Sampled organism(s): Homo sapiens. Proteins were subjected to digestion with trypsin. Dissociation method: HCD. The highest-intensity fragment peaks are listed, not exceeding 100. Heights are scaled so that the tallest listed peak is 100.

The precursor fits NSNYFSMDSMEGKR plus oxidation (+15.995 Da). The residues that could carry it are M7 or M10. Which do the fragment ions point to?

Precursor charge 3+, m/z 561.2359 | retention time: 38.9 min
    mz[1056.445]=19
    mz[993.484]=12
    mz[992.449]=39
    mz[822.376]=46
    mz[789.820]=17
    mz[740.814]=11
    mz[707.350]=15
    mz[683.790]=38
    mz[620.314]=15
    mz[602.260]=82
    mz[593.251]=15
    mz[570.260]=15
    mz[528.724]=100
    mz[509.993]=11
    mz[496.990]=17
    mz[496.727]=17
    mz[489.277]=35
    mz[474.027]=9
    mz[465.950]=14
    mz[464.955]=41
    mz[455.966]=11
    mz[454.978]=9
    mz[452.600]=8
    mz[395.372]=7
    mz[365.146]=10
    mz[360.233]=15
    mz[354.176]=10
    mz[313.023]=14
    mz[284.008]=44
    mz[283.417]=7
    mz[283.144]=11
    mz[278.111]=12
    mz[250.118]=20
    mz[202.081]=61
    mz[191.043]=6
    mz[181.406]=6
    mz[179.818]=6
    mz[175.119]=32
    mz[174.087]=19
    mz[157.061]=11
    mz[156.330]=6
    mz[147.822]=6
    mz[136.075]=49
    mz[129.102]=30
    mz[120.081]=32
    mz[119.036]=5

Modification site M7, peptide NSNYFSM[+15.9949]DSMEGKR. The evidence from y5 at 620.314, y6 at 707.350 and y7 at 822.376 fits M7 and not M10.

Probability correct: 99%
Peak annotations: 175.119 -> y1; 360.233 -> y3; 489.277 -> y4; 620.314 -> y5; 707.350 -> y6; 354.176 -> y6^2; 822.376 -> y7; 1056.445 -> y9; 528.724 -> y9^2; 602.260 -> y10^2; 683.790 -> y11^2; 740.814 -> y12^2; 202.081 -> b2; 992.449 -> y9-CH4SO; 496.727 -> y9-CH4SO^2; 570.260 -> y10-CH4SO^2; 593.251 -> y10-H2O^2; 174.087 -> a2; 250.118 -> int(NY-CO); 278.111 -> int(NY); 365.146 -> int(SNY); 120.081 -> F immonium; 136.075 -> Y immonium